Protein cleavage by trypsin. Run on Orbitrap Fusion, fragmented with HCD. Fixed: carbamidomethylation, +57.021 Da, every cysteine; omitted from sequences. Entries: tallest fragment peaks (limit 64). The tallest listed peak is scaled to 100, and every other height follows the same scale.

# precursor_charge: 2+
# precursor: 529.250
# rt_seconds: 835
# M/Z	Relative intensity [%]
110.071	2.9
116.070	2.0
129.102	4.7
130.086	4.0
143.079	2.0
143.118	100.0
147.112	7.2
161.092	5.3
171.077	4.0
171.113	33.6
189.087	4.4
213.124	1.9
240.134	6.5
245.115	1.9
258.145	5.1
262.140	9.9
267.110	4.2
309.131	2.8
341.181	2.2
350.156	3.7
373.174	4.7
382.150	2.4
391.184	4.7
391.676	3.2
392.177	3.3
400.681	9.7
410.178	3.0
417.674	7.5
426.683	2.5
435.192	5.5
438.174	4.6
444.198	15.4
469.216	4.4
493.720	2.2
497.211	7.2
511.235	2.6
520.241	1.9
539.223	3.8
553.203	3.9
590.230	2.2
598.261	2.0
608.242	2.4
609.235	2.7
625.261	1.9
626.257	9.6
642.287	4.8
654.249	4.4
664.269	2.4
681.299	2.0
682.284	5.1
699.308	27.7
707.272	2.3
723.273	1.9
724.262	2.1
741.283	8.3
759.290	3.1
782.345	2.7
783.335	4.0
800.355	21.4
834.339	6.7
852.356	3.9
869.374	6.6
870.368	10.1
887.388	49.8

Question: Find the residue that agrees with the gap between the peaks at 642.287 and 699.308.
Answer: The peaks are 57.021 apart, matching glycine (G) with residue mass 57.021.

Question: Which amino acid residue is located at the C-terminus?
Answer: K = lysine.

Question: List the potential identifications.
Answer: GLSTGNHEDK (99%)

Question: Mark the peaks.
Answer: y(1) (147.112), y(2) (262.140), y(3) (391.184), y(5) (642.287), y(6) (699.308), y(6)++ (350.156), y(7) (800.355), y(7)++ (400.681), y(8) (887.388), y(8)++ (444.198), b(2) (171.113), b(3) (258.145), y(1)-H2O (129.102), y(1)-NH3 (130.086), y(2)-NH3 (245.115), y(3)-H2O (373.174), y(5)-NH3 (625.261), y(6)-H2O (681.299), y(6)-NH3 (682.284), y(7)-H2O (782.345), y(7)-NH3 (783.335), y(7)-H2O++ (391.676), y(8)-H2O (869.374), y(8)-NH3 (870.368), y(8)-H2O++ (435.192), b(3)-H2O (240.134), b(4)-H2O (341.181), a(2) (143.118), precursor-H2O++ (520.241), internal-ST-CO (161.092), internal-ST-H2O (171.077), internal-ST (189.087), internal-HE (267.110), internal-GNH (309.131), internal-TGNH (410.178), internal-GNHE (438.174), immonium H (110.071)

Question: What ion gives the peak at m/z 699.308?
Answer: The m/z 699.308 peak is y(6), meaning the last 6 residues (GNHEDK), charge 1+.

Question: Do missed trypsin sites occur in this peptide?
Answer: There are none.